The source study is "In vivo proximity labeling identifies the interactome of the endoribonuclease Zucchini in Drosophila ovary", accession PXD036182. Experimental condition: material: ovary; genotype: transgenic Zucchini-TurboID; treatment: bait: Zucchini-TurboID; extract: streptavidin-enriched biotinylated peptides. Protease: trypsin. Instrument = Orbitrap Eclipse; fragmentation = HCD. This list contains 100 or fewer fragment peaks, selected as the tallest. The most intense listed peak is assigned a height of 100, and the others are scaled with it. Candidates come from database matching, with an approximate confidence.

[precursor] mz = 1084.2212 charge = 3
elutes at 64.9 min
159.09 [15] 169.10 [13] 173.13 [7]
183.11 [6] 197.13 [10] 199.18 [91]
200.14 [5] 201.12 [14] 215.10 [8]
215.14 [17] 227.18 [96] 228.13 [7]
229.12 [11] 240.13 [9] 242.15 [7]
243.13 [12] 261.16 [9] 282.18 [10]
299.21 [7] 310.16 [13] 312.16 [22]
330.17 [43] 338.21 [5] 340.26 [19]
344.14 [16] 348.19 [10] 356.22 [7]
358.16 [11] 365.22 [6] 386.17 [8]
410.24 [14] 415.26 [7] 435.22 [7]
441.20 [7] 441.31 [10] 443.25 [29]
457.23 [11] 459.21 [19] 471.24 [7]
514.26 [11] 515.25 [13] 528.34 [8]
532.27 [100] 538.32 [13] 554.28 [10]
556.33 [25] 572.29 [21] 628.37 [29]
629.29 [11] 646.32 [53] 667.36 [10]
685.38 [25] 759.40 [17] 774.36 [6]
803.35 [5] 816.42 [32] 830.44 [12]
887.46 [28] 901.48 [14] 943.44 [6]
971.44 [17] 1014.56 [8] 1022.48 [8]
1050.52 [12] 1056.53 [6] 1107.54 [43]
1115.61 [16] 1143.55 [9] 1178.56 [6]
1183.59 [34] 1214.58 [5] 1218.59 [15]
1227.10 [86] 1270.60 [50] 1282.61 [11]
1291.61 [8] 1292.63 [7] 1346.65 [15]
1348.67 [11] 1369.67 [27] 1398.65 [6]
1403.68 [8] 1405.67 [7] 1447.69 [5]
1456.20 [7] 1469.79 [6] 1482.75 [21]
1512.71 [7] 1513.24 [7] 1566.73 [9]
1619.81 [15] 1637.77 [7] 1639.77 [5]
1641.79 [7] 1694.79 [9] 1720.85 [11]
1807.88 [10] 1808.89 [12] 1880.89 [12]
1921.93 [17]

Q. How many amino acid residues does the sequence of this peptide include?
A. Number of residues: 29.

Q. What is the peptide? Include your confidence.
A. LILTDLEPALQYC[Carbamidomethyl]THLVYGYAGINPSSNK
Assignment confidence: 99%

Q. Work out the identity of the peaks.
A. 532.27 [y5] | 227.18 [b2] | 199.18 [a2] | 1227.10 [y22++] | 646.32 [y6] | 1270.60 [y12] | 1107.54 [y11] | 330.17 [LTD internal] | 816.42 [y8] | 443.25 [ILTD internal] | 887.46 [y9] | 1369.67 [y13] | 556.33 [b5] | 312.16 [LTD-H2O internal] | 1482.75 [y14] | 340.26 [b3] | 459.21 [TDLE internal] | 215.14 [LT internal] | 759.40 [y7] | 1619.81 [y15] | 1218.59 [y22-NH3++] | 201.12 [DL-CO internal] | 410.24 [PALQ internal] | 538.32 [b5-H2O] | 169.10 [PA internal] | 515.25 [y5-NH3] | 1050.52 [y10] | 243.13 [LE internal] | 1880.89 [y17] | 229.12 [DL internal] | 1282.61 [y23-H2O++] | 358.16 [DLE internal] | 629.29 [y6-NH3] | 514.26 [y5-H2O] | 1720.85 [y16] | 348.19 [y3] | 282.18 [PAL internal] | 554.28 [y11++] | 441.31 [b4] | 197.13 [LT-H2O internal] | 261.16 [y2] | 386.17 [NPSS internal] | 528.34 [a5] | 1022.48 [y18++] | 1291.61 [y23++] | 1456.20 [y26++] | 1405.67 [y25++] | 228.13 [IN internal] | 242.15 [LQ internal] | 435.22 [y4] | 1178.56 [y21++] | 1447.69 [y26-NH3++] | 200.14 [IN-CO internal]

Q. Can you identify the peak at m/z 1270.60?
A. mz=1270.60; ion=y12; description=the last 12 residues (YGYAGINPSSNK), charge 1+

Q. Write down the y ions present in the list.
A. y2, y3, y4, y5, y6, y7, y8, y9, y10, y11, y12, y13, y14, y15, y16, y17, y18, y21, y22, y23, y25 and y26.

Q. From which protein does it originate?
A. Chitinase-like protein Idgf4 (Idgf4, Q9W303), residues 44 to 72; it is shared, with other genes numbering 1.